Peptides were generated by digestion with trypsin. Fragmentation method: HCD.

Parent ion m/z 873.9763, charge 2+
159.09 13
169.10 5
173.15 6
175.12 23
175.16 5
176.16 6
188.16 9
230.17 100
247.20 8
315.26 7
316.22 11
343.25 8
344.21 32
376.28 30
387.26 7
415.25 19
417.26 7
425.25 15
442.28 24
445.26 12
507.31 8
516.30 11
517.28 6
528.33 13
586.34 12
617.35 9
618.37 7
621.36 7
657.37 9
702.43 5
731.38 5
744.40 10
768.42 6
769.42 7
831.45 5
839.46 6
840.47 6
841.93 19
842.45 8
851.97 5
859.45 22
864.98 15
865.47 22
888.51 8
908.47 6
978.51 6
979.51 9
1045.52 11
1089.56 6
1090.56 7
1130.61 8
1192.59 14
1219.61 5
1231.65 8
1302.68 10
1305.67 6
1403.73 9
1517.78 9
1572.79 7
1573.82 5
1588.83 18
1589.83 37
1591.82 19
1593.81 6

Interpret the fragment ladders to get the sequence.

The precursor m/z of 873.9763 at charge 2+ translates to a neutral mass of 1745.938 Da.

y series read C-terminus first; origin at water plus a proton (19.018):
y1 175.12: +156.10 = R
y? 442.28: +267.16 = a gap (residues unknown)
y? 702.43: +260.15 = tentatively F + L/I, order unknown
y? 888.51: +186.08 = W
y? 1130.61: +242.10 = tentatively N + Q, order unknown
y? 1231.65: +101.04 = T
y? 1302.68: +71.03 = A
y? 1403.73: +101.05 = T
What remains between the final y ion and the whole peptide (MH+)? 343.22 = N with the terminal +229.16

b ladder as read from the N-terminus, with a proton (1.007) as the base:
b1 344.21: +343.20 = N with the terminal +229.16
b2 445.26: +101.05 = T
b3 516.30: +71.04 = A
b4 617.35: +101.05 = T
b5 731.38: +114.03 = N
b6 859.45: +128.07 = Q
b7 1045.52: +186.07 = W
b8 1192.59: +147.07 = F
b9 1305.67: +113.08 = L/I

These steps get as far as [+229.1629]-NTATNQWFL{267.16}R, leaving the gaps open. L = Leu or Ile.

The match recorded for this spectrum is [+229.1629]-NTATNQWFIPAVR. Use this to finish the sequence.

Gap 267.16 -> PAV (267.158)
Total: 1745.942 Da calculated, 1745.938 Da from the precursor.

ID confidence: strong, 95%
Fragment matches:
  159.09 imm W
  175.12 y1
  230.17 cleaved tag
  316.22 a1
  344.21 b1
  417.26 a2
  425.25 y4-NH3
  442.28 y4
  445.26 b2
  516.30 b3
  617.35 b4
  702.43 y6
  731.38 b5
  831.45 a6
  859.45 b6
  864.98 precursor-H2O 2+
  865.47 precursor-NH3 2+
  888.51 y7
  1045.52 b7
  1130.61 y9
  1192.59 b8
  1231.65 y10
  1302.68 y11
  1305.67 b9
  1403.73 y12